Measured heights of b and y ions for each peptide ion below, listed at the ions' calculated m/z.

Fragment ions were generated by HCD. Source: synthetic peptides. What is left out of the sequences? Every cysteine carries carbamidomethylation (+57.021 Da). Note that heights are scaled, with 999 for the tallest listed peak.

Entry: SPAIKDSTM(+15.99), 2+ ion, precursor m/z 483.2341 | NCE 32
166.053|999 [y_1]
185.092|601 [b_2]
256.129|529 [b_3]
267.101|134 [y_2]
350.187|25 [b_7^2]
354.133|36 [y_3]
369.213|106 [b_4]
439.718|753 [y_8^2]
469.160|89 [y_4]
597.255|591 [y_5]
612.335|85 [b_6]
699.367|139 [b_7]
710.339|564 [y_6]
781.376|921 [y_7]
800.415|84 [b_8]
878.429|37 [y_8]

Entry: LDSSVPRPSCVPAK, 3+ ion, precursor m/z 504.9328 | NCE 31
147.113|131 [y_1]
218.150|30 [y_2]
229.118|229 [b_2]
315.203|362 [y_3]
316.150|19 [b_3]
403.182|4 [b_4]
414.271|15 [y_4]
457.747|7 [y_8^2]
470.248|6 [b_9^2]
506.274|365 [y_9^2]
555.808|104 [y_10^2]
574.302|4 [y_5]
599.324|158 [y_11^2]
642.840|999 [y_12^2]
648.324|8 [b_12^2]
661.334|5 [y_6]
683.843|6 [b_13^2]
700.354|781 [y_13^2]
758.387|28 [y_7]
914.488|4 [y_8]
1011.540|64 [y_9]

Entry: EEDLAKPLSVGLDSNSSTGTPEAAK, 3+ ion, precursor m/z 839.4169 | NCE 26
147.113|123 [y_1]
218.150|119 [y_2]
259.092|144 [b_2]
289.187|173 [y_3]
374.119|182 [b_3]
418.230|26 [y_4]
487.203|115 [b_4]
515.282|999 [y_5]
558.241|268 [b_5]
570.301|94 [b_11^2]
575.273|38 [y_12^2]
616.330|182 [y_6]
673.352|599 [y_7]
684.356|66 [b_13^2]
686.336|78 [b_6]
689.328|34 [y_14^2]
717.839|46 [y_15^2]
727.872|77 [b_14^2]
767.373|53 [y_16^2]
774.399|517 [y_8]
784.894|40 [b_15^2]
810.889|61 [y_17^2]
828.410|303 [b_16^2]
861.431|745 [y_9]
896.472|115 [b_8]
915.958|103 [y_19^2]
948.463|633 [y_10]
980.005|72 [y_20^2]
983.504|166 [b_9]
1015.524|77 [y_21^2]
1062.506|331 [y_11]
1072.066|26 [y_22^2]
1082.573|266 [b_10]
1129.579|96 [y_23^2]
1139.594|255 [b_11]
1149.538|251 [y_12]
1252.678|137 [b_12]
1264.565|294 [y_13]
1367.705|133 [b_13]
1434.671|67 [y_15]
1454.737|61 [b_14]
1568.780|31 [b_15]

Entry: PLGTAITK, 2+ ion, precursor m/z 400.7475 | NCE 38
147.113|440 [y_1]
211.144|249 [b_2]
248.160|999 [y_2]
268.166|201 [b_3]
361.245|243 [y_3]
369.213|115 [b_4]
432.282|128 [y_4]
440.250|171 [b_5]
533.329|73 [y_5]
553.334|34 [b_6]
590.351|414 [y_6]
703.435|244 [y_7]

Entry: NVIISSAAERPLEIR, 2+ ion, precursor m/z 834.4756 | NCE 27
175.119|273 [y_1]
214.119|196 [b_2]
288.203|999 [y_2]
327.203|304 [b_3]
440.287|72 [b_4]
627.382|175 [y_5]
671.378|33 [y_12^2]
727.920|112 [y_13^2]
756.425|34 [b_8]
777.454|24 [y_14^2]
783.484|214 [y_6]
885.468|33 [b_9]
1041.569|142 [b_10]
1228.664|70 [y_11]
1251.706|28 [b_12]
1380.748|999 [b_13]
1493.832|214 [b_14]

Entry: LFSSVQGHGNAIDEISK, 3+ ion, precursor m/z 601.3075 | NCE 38
147.113|762 [y_1]
234.145|999 [y_2]
261.160|650 [b_2]
347.229|270 [y_3]
476.271|225 [y_4]
542.275|206 [y_10^2]
591.298|258 [y_5]
634.815|86 [y_12^2]
684.349|72 [y_13^2]
704.383|76 [y_6]
771.381|101 [y_15^2]
775.420|127 [y_7]
828.405|206 [b_16^2]
889.463|72 [y_8]
946.484|250 [y_9]
1083.543|69 [y_10]
1140.564|218 [y_11]

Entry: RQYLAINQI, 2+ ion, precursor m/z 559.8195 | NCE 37
132.102|45 [y_1]
260.160|25 [y_2]
281.161|24 [b_4^2]
285.167|39 [b_2]
316.679|11 [b_5^2]
374.203|10 [y_3]
448.230|150 [b_3]
494.272|13 [b_8^2]
561.314|256 [b_4]
632.352|999 [b_5]
745.436|349 [b_6]
859.478|240 [b_7]
987.537|34 [b_8]

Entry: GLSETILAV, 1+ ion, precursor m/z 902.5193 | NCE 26
171.113|22 [b_2]
189.123|26 [y_2]
258.145|40 [b_3]
302.207|56 [y_3]
387.187|109 [b_4]
415.292|72 [y_4]
488.235|446 [b_5]
601.319|999 [b_6]
714.403|546 [b_7]
785.440|454 [b_8]

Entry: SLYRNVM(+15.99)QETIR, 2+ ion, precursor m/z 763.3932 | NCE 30
175.119|999 [y_1]
201.123|159 [b_2]
288.203|78 [y_2]
389.251|469 [y_3]
520.288|227 [b_4]
733.399|298 [b_6]
1006.499|243 [y_8]
1137.536|265 [b_9]
1238.583|100 [b_10]
1351.667|109 [b_11]

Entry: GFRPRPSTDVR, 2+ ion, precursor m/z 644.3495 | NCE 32
175.119|79 [y_1]
274.187|999 [y_2]
361.198|67 [b_3]
507.759|74 [b_9^2]
557.294|15 [b_10^2]
615.839|11 [y_10^2]
674.347|31 [y_6]
899.485|14 [b_8]
927.501|29 [y_8]
1014.512|411 [b_9]
1113.580|26 [b_10]

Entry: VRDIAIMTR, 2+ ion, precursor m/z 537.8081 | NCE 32
175.119|999 [y_1]
256.177|190 [b_2]
276.167|122 [y_2]
371.204|343 [b_3]
407.207|146 [y_3]
484.288|49 [b_4]
488.274|223 [y_8^2]
520.291|390 [y_4]
555.325|204 [b_5]
591.328|407 [y_5]
668.409|519 [b_6]
704.412|426 [y_6]
799.449|371 [b_7]
819.439|765 [y_7]
900.497|200 [b_8]

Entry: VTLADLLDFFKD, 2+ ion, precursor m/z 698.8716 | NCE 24
201.123|720 [b_2]
262.140|337 [y_2]
385.245|269 [b_4]
409.208|221 [y_3]
500.271|149 [b_5]
556.277|162 [y_4]
598.814|284 [y_10^2]
613.356|169 [b_6]
671.304|601 [y_5]
784.388|390 [y_6]
897.472|203 [y_7]
1012.499|797 [y_8]
1083.536|999 [y_9]
1135.603|111 [b_10]
1196.620|877 [y_10]
1297.667|249 [y_11]

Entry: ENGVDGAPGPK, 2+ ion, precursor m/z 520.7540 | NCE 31
147.113|125 [y_1]
244.093|169 [b_2]
244.166|72 [y_2]
301.114|220 [b_3]
301.187|34 [y_3]
398.240|417 [y_4]
400.183|70 [b_4]
469.277|31 [y_5]
526.298|343 [y_6]
641.325|999 [y_7]
740.394|166 [y_8]
797.415|460 [y_9]